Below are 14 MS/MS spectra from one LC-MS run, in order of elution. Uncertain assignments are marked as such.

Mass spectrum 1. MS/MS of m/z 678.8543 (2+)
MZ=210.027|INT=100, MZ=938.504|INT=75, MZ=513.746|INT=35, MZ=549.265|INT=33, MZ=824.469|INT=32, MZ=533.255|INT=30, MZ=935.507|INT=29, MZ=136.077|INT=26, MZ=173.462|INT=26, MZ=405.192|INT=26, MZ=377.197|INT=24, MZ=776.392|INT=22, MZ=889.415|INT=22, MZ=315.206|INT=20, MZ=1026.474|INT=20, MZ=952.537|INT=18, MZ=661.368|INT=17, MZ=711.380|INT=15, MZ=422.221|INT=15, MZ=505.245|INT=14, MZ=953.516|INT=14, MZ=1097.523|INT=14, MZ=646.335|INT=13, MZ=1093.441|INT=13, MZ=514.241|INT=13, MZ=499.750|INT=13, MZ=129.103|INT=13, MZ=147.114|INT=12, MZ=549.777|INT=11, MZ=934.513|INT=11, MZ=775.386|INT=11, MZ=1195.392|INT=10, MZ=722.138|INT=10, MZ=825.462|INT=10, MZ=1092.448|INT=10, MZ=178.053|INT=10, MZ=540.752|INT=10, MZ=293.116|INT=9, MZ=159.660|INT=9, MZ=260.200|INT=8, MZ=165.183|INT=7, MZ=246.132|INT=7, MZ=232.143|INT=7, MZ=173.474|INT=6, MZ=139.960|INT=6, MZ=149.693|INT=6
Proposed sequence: LN(-nh3)GHQLENHALK (0.70); or other (0.30)
Fragment assignments:
129.103  y1-H2O
147.114  y1
260.200  y2
377.197  a4
405.192  b4
513.746  b9++
533.255  b5
540.752  b10-NH3++
549.265  b10++
646.335  b6
711.380  y6
775.386  b7
824.469  y7
889.415  b8
934.513  y8-H2O
935.507  y8-NH3
952.537  y8
1026.474  b9
1097.523  b10

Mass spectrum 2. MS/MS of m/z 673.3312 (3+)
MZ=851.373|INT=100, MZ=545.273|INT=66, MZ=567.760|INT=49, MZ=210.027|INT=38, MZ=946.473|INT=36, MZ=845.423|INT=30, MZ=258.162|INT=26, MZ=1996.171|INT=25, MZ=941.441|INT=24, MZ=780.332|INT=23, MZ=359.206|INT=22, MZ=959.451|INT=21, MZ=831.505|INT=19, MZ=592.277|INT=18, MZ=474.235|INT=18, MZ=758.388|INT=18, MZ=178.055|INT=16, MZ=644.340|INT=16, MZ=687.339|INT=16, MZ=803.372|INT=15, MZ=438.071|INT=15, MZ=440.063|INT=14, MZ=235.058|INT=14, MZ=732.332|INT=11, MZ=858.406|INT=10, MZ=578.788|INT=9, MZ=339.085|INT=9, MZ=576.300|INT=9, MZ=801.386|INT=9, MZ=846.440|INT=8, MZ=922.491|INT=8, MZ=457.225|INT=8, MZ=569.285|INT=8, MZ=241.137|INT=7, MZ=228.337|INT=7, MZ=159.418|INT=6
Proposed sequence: KGTEN(deam)GVNGTLTSNVADSPR (0.85); or other (0.15)
Chemical formula: C81H136N26O34 | Protein's organism: Homo sapiens | Order not shown by the fragments: K1-V7, S18-R20
Fragment assignments:
359.206  y3
474.235  y4
545.273  y5
578.788  b12-NH3++
644.340  y6
687.339  b7
758.388  y7
801.386  b8
845.423  y8
858.406  b9
941.441  b10-H2O
946.473  y9
959.451  b10

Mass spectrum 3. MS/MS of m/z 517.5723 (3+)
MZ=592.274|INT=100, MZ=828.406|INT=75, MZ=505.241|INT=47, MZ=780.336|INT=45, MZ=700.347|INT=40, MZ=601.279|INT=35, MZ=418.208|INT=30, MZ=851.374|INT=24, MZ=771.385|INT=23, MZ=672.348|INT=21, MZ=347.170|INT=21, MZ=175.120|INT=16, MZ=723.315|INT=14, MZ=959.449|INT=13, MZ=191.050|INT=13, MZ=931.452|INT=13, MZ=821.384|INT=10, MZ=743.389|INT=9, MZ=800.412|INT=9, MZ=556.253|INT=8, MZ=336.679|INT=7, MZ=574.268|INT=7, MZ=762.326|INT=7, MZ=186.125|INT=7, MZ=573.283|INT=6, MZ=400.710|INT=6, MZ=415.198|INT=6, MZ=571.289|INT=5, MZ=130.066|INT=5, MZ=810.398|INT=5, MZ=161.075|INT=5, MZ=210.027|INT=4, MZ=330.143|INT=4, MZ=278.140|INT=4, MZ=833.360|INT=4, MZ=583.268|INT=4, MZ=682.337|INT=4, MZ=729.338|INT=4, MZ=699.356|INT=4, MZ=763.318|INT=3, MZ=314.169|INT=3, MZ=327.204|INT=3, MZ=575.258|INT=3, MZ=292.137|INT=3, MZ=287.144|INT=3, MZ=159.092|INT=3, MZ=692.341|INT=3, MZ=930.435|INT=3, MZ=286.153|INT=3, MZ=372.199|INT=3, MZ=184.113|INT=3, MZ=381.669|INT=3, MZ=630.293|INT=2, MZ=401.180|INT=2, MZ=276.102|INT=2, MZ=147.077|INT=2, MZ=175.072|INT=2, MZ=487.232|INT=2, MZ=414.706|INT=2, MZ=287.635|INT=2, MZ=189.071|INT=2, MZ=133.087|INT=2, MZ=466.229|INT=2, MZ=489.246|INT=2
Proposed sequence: none found

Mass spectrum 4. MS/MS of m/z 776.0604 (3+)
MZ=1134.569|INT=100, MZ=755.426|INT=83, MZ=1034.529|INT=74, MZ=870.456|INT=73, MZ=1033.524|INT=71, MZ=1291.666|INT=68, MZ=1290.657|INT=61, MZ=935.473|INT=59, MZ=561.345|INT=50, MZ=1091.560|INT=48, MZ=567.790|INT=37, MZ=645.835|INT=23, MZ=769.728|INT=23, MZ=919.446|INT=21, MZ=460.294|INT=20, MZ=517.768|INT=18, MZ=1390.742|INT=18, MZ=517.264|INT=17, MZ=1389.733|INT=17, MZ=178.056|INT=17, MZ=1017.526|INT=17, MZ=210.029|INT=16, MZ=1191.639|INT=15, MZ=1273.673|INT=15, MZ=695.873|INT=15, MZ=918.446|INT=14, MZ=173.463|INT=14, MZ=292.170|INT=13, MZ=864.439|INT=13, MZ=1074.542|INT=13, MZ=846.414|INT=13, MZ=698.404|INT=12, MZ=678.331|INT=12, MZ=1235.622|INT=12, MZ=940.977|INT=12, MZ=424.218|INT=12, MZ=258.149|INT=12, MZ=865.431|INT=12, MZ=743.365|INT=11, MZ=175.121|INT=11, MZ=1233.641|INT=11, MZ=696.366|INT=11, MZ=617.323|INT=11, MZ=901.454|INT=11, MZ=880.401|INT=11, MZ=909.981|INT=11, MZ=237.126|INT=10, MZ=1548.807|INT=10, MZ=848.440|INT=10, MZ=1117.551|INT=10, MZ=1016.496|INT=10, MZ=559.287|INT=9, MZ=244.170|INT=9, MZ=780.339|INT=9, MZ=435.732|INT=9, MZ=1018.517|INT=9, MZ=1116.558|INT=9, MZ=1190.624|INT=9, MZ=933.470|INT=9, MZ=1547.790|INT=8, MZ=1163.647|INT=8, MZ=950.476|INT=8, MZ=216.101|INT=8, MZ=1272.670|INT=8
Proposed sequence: IMKAQAYQTGKGISTNYHASR as its M+1 isotope (0.15); or IMKAQAYQ(deam)TGKGISTNYHASR (0.10); or IMKAQ(deam)AYQTGKGISTNYHASR (0.10); or other (0.65)
Fragment assignments under the best match:
175.121  y1
617.323  y11++
645.835  y12++
695.873  b13++
696.366  y13++
769.728  prec-H2O+++
1017.526  b9-H2O
1018.517  b9-NH3
1074.542  b10-H2O
1233.641  y11
1272.670  y12-H2O
1273.673  y12-H2O M+1
1290.657  y12
1291.666  y12 M+1
1390.742  b13

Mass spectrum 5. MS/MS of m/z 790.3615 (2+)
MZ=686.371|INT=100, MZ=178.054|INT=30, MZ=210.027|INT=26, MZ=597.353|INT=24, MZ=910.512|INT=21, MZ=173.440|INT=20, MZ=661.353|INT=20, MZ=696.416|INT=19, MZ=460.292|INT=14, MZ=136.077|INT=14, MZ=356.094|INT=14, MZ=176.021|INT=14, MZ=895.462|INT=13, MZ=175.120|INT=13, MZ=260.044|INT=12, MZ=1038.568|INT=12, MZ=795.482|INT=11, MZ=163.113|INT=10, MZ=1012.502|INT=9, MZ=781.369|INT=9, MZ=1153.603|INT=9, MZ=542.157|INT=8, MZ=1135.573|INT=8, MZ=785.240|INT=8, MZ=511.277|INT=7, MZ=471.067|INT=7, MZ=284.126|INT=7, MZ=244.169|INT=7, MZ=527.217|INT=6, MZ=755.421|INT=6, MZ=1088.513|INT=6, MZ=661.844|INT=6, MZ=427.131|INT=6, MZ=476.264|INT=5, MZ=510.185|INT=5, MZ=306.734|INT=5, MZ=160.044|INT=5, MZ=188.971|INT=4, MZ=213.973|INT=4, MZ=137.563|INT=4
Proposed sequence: C(pyrocam)DPADQDVVHTALR (0.75); or other (0.25)
Fragment assignments:
175.120  y1
284.126  internal-DPA
356.094  b3
427.131  b4
460.292  y4
511.277  y9-NH3++
542.157  b5
597.353  y5
661.353  y12++
696.416  y6
781.369  prec-H2O++
785.240  b7
795.482  y7
910.512  y8
1038.568  y9
1135.573  y10-H2O
1153.603  y10

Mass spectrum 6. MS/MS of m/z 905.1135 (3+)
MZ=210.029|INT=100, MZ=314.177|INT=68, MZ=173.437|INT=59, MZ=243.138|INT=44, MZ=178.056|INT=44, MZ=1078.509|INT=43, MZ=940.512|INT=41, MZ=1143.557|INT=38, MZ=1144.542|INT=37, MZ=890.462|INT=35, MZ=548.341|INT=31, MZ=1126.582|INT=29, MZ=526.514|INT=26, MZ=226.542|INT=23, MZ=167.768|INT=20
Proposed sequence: LEALMC(cam)TNPEIKQEDPTNVGPEVK as its M+1 isotope (0.60); or other (0.40)
Fragment assignments:
243.138  b2
314.177  b3
890.462  y16++
940.512  y9
1143.557  y20++

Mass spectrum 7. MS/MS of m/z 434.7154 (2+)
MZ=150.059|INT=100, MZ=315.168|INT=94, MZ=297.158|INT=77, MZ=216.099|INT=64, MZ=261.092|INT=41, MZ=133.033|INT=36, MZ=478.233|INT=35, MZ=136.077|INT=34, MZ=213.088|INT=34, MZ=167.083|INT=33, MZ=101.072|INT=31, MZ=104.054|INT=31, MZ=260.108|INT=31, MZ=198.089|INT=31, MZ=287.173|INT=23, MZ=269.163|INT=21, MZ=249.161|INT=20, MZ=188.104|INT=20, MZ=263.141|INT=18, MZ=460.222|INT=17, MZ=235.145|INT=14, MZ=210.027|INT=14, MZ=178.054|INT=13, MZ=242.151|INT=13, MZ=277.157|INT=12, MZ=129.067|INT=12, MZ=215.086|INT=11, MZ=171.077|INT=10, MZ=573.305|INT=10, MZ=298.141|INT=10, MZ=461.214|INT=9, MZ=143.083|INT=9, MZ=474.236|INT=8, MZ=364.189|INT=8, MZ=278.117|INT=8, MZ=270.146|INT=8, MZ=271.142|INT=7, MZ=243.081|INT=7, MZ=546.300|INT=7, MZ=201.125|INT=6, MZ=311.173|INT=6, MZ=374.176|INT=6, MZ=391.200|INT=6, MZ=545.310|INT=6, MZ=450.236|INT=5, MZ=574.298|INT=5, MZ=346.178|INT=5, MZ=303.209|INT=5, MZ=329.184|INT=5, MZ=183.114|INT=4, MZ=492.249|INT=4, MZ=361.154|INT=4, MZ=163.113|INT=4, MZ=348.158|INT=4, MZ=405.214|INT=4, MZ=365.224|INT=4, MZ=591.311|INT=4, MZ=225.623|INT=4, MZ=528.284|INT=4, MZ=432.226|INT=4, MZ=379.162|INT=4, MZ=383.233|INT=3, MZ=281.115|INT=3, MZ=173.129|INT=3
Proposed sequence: NTVYLQM (0.98)
Chemical formula: C38H61N9O12S | Protein's organism: Homo sapiens | Order not shown by the fragments: N1-T2
Fragment assignments:
101.072  imm. Q
104.054  imm. M
136.077  imm. Y
150.059  y1
173.129  internal-TV-CO
183.114  internal-TV-H2O
188.104  a2
198.089  b2-H2O
201.125  internal-TV
216.099  b2
235.145  internal-VY-CO
242.151  internal-LQ
249.161  internal-YL-CO
260.108  y2-H2O
261.092  y2-NH3
263.141  internal-VY
277.157  internal-YL
278.117  y2
287.173  a3
297.158  b3-H2O
298.141  b3-NH3
315.168  b3
346.178  internal-TVY-H2O
364.189  internal-TVY
374.176  y3-NH3
391.200  y3
405.214  internal-YLQ
450.236  a4
460.222  b4-H2O
478.233  b4
573.305  b5-H2O
591.311  b5

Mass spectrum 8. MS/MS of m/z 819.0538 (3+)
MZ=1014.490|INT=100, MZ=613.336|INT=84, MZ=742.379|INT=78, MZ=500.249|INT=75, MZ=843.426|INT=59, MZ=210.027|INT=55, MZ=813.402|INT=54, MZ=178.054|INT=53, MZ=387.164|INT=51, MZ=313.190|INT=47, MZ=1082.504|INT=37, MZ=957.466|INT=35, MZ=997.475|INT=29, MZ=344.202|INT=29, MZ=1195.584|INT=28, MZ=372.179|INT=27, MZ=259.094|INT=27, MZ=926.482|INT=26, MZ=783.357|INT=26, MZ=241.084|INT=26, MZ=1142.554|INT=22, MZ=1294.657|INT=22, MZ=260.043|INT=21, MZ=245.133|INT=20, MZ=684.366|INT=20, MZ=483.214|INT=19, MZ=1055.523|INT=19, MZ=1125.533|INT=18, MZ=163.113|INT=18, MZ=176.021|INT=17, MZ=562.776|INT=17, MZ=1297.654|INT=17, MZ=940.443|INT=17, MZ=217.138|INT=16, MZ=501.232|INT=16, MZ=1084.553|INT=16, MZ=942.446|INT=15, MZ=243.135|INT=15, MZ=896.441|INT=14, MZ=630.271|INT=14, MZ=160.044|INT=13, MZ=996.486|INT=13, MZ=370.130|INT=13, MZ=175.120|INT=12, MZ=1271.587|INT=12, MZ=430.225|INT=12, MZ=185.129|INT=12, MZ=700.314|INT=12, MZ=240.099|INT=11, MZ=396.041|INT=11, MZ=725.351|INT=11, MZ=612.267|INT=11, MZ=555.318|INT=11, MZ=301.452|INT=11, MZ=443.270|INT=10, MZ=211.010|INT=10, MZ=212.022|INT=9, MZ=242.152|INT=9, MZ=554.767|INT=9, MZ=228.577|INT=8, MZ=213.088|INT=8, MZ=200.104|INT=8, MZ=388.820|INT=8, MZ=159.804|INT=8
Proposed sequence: IAQLEEELEEEQGNTELIN(-nh3)DR (0.75); or other (0.25)
Fragment assignments:
175.120  y1
185.129  b2
200.104  internal-AQ
241.084  internal-EE-H2O
242.152  internal-QL
243.135  internal-LE
259.094  internal-EE
313.190  b3
372.179  internal-LEE
387.164  y3
483.214  y4-NH3
500.249  y4
555.318  b5
562.776  y10-H2O++
613.336  y5
684.366  b6
725.351  y6-NH3
742.379  y6
813.402  b7
843.426  y7
926.482  b8
940.443  y8-NH3
957.466  y8
996.486  y9-H2O
997.475  y9-NH3
1014.490  y9
1055.523  b9
1125.533  y10-NH3
1142.554  y10
1271.587  y11

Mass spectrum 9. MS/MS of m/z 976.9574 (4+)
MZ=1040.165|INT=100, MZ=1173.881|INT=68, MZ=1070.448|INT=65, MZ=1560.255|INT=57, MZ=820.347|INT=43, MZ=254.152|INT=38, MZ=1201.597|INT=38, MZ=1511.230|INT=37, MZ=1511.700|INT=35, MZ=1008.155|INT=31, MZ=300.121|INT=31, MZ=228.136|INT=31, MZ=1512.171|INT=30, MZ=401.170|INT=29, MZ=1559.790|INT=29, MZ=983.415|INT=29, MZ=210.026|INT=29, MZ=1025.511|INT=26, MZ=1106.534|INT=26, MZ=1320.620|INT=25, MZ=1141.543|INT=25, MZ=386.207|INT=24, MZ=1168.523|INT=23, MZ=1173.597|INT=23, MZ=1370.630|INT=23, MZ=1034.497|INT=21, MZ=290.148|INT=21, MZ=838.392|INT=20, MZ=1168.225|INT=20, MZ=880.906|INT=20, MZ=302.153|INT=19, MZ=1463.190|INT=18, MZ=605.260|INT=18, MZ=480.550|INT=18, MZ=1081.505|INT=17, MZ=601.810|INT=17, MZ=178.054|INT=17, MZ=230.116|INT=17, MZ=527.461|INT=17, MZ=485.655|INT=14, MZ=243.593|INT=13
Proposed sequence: ASLNPSDTPPSVVNEDFLHDLKETN(deam)ISYSQEADDR (0.60); or ASLNPSDTPPSVVN(deam)EDFLHDLKETNISYSQEADDR (0.10); or other (0.30)
Localization is not certain.
Fragment assignments under the best match:
254.152  b3-H2O
290.148  y2
300.121  internal-PSD
386.207  b4
401.170  internal-PSDT
605.260  y5
820.347  y7
983.415  y8
1008.155  y26+++
1070.448  y9
1141.543  y19++
1173.881  y31+++
1320.620  y22++
1463.190  y25++
1511.700  y26++
1560.255  y27++

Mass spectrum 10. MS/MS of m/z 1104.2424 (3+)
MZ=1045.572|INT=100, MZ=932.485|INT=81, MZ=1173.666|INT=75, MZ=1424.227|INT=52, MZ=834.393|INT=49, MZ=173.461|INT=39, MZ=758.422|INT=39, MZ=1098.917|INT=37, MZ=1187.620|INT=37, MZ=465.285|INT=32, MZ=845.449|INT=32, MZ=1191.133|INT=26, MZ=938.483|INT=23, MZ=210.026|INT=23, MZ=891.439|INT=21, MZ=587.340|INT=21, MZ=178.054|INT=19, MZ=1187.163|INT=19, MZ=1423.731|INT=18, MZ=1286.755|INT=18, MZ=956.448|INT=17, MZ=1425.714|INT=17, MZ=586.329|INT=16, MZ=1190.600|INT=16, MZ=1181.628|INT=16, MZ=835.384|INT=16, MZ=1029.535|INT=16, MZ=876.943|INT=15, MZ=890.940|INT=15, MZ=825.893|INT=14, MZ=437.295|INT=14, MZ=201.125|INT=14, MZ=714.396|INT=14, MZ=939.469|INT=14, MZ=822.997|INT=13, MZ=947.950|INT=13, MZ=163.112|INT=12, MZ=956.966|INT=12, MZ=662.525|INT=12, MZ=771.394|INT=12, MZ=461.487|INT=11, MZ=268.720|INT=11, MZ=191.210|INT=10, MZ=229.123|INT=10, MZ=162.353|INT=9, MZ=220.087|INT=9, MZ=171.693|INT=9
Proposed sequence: IITHPNFN(deam)GNTLDNDIMLIKLSSPATLNSR (0.70); or IITHPN(deam)FNGNTLDNDIMLIKLSSPATLNSR (0.10); or IITHPNFNGN(deam)TLDNDIMLIKLSSPATLNSR (0.05); or other (0.15)
Localization is not certain.
Protein's organism: Sus scrofa
Fragment assignments under the best match:
201.125  internal-LS
465.285  b4
587.340  y11++
758.422  y7
834.393  b15++
845.449  y8
890.940  b16++
891.439  b16++ M+1
932.485  y9
938.483  b8
947.950  b17-NH3++
956.448  b17++
1045.572  y10
1173.666  y11
1181.628  b21-NH3++
1286.755  y12
1423.731  y26++
1424.227  y26++ M+1

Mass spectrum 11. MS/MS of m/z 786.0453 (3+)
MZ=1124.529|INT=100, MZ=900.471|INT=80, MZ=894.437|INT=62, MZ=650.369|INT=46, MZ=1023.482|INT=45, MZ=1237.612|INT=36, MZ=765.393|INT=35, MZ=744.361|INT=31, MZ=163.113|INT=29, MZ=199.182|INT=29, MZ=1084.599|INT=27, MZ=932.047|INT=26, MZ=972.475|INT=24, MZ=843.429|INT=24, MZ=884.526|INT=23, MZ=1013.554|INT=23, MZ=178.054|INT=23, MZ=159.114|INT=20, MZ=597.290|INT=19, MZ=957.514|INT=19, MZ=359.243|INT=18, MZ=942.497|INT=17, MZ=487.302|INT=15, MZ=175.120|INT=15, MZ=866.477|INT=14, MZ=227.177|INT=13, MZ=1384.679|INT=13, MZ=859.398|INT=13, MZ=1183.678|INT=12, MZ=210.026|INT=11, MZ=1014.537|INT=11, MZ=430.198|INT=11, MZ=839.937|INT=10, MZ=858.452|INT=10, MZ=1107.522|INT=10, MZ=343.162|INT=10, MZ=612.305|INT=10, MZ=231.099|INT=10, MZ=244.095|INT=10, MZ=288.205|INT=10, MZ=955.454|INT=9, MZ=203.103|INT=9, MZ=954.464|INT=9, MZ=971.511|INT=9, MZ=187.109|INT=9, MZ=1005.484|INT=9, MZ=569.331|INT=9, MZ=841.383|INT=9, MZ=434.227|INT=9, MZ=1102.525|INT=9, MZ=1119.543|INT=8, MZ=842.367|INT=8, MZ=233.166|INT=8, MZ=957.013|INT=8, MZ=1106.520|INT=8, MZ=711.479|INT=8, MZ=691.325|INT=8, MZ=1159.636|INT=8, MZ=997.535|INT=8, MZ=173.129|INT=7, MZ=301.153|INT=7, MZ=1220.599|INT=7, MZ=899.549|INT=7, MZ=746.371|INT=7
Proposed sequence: SVNESLNN(deam)LFITEEDYQALR (0.80); or SVNESLN(deam)NLFITEEDYQALR (0.20)
Localization is not certain.
Protein's organism: Homo sapiens
Fragment assignments under the best match:
159.114  a2
175.120  y1
187.109  b2
203.103  internal-TE-CO
231.099  internal-TE
244.095  internal-NE
288.205  y2
301.153  b3
343.162  internal-VNE
359.243  y3
430.198  b4
487.302  y4
612.305  b6-H2O
650.369  y5
744.361  b7
765.393  y6
841.383  b8-H2O
842.367  b8-NH3
894.437  y7
954.464  b9-H2O
955.454  b9-NH3
972.475  b9
1023.482  y8
1102.525  b10-NH3
1106.520  y9-H2O
1107.522  y9-H2O M+1
1119.543  b10
1124.529  y9
1220.599  y10-NH3
1237.612  y10
1384.679  y11

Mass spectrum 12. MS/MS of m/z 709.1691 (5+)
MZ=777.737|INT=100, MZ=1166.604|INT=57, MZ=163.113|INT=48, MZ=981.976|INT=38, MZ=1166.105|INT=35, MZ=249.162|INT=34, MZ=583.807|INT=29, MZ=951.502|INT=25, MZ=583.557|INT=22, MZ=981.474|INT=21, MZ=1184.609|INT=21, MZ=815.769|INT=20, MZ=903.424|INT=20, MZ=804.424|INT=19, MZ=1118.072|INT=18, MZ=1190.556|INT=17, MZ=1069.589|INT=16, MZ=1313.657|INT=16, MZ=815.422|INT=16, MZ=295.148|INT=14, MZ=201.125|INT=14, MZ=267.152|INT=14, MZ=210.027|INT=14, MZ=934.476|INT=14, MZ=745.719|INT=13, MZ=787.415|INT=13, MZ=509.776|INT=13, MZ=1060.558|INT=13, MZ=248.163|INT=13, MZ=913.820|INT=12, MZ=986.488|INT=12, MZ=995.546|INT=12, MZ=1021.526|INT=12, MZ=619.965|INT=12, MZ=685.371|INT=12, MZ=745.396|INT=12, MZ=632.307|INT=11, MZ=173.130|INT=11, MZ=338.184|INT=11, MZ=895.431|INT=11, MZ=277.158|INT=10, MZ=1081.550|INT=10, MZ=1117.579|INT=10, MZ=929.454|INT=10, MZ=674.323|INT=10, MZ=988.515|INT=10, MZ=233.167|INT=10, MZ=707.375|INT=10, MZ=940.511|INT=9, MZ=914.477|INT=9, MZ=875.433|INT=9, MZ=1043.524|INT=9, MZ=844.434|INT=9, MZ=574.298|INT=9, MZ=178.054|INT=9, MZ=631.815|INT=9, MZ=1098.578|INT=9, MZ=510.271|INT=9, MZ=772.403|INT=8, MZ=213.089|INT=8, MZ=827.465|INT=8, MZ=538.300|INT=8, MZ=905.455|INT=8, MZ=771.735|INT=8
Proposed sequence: YLGNATAIFFLPDEGKLQHLEN(deam)ELTHDIITK (0.85); or other (0.15)
Chemical formula: C162H249N39O50 | Protein's organism: Homo sapiens | Order not shown by the fragments: Y1-L2, G3-I8, D13-E14, G15-L20, E23-L24, T25-I29, T30-K31
Fragment assignments:
213.089  internal-PD
248.163  y2
249.162  a2
267.152  internal-FF-CO
277.158  b2
295.148  internal-FF
583.807  y10-H2O++
674.323  b7-NH3
745.396  y19+++
777.737  y20+++
787.415  b8-NH3
804.424  b8
815.422  y21+++
827.465  y7
934.476  b9-NH3
951.502  b9
995.546  y17++
1069.589  y9
1081.550  b10-NH3
1098.578  b10
1117.579  y19++
1118.072  y19++ M+1
1166.105  y20++
1166.604  y10-H2O
1184.609  y10
1313.657  y11

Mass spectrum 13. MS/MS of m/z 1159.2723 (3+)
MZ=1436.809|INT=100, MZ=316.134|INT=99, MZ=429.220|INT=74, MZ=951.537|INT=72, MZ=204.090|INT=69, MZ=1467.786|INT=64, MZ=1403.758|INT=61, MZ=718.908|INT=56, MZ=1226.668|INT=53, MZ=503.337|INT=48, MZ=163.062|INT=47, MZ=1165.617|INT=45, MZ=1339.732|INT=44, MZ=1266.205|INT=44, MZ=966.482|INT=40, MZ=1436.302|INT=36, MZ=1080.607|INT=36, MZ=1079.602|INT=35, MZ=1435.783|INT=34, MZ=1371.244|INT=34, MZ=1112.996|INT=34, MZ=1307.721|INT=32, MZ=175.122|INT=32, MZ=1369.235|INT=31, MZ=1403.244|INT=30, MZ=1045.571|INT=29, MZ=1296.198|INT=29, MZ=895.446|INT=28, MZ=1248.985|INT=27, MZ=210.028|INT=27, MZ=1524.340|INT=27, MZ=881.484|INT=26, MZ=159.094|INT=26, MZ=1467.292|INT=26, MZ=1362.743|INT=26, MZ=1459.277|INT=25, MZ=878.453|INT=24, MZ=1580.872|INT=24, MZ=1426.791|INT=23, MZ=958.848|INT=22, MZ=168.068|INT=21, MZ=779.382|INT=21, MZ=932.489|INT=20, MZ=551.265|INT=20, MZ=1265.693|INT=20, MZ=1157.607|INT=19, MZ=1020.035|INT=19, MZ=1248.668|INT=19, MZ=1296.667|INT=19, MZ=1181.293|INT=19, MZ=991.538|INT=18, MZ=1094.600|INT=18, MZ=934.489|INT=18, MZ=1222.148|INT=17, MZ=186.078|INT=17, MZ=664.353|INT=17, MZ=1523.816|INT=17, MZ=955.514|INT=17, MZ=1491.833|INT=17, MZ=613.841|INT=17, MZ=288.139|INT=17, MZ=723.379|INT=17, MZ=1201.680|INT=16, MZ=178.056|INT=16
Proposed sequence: WELLQQM(ox)NVGTRPIN(deam)LEPIFQGYIDSLKR (0.65); or WELLQQM(ox)N(deam)VGTRPINLEPIFQGYIDSLKR (0.20); or other (0.15)
Localization is not certain.
Protein's organism: Homo sapiens
Fragment assignments under the best match:
159.094  imm. W
175.122  y1
288.139  a2
316.134  b2
429.220  b3
503.337  y4
613.841  y10++
718.908  y12++
951.537  y8
1079.602  y9
1080.607  y18++
1226.668  y10
1266.205  y22++
1403.758  y24++
1435.783  y25-CH4SO++
1436.809  y12
1459.277  y25-NH3++
1467.786  y25++
1524.340  y26++
1580.872  y27++

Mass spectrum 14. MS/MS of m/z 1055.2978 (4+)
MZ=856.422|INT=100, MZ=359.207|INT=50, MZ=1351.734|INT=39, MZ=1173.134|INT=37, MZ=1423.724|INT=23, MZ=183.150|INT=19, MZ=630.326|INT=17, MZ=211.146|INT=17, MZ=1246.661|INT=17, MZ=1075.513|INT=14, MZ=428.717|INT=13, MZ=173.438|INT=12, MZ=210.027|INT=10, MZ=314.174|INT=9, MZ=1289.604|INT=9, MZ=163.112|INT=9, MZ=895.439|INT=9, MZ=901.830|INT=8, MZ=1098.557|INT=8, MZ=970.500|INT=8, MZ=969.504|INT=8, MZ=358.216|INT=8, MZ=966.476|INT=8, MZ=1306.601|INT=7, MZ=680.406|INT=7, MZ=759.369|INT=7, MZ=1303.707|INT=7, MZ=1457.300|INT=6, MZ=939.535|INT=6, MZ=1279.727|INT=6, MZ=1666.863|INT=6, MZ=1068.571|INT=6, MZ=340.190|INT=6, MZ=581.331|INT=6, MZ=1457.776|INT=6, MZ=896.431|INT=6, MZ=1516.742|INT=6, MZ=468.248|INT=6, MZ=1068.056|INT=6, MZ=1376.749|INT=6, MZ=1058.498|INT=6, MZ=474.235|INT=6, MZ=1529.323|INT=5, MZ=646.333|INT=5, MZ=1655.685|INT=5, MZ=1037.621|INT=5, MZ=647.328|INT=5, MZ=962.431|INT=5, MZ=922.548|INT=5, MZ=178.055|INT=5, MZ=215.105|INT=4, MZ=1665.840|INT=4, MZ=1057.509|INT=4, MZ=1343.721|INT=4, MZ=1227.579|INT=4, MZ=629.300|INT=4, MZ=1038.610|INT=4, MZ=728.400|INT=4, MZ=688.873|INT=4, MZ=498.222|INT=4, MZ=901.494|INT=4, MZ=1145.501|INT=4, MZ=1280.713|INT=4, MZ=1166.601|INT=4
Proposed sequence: VDVFNANSN(deam)LSSGPLPIFPLEQLVNKPVEELPEGVDPSR (0.45); or VDVFNAN(deam)SNLSSGPLPIFPLEQLVNKPVEELPEGVDPSR (0.40); or VDVFN(deam)ANSNLSSGPLPIFPLEQLVNKPVEELPEGVDPSR (0.10)
Localization is not certain.
Protein's organism: Homo sapiens
Fragment assignments under the best match:
183.150  internal-PL-CO
211.146  internal-PL
215.105  b2
314.174  b3
340.190  internal-PLE
358.216  internal-PIF
359.207  y3
428.717  y8++
468.248  internal-PLEQ
474.235  y4
498.222  internal-PEGVD
581.331  internal-PLEQL
629.300  b6-NH3
630.326  y6
680.406  internal-PLEQLV
759.369  y7
856.422  y8
901.494  y24+++
901.830  y24+++ M+1
962.431  b9
969.504  y9
970.500  y9 M+1
1057.509  b10-H2O
1058.498  b10-NH3
1068.056  y19++
1075.513  b10
1098.557  y10
1173.134  y21++
1246.661  y22++
1306.601  b13
1351.734  y24++
1423.724  y13
1516.742  b15

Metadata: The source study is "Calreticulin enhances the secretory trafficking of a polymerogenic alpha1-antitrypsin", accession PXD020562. Organism: Homo sapiens. Recorded for this sample: strain: Huh7.5; material: hepatoma cells; treatment: transfected with eYFP-ATZ; extract: GFP-Trap pull-down of eYFP-ATZ. The digesting enzyme was trypsin. Dissociation method: HCD.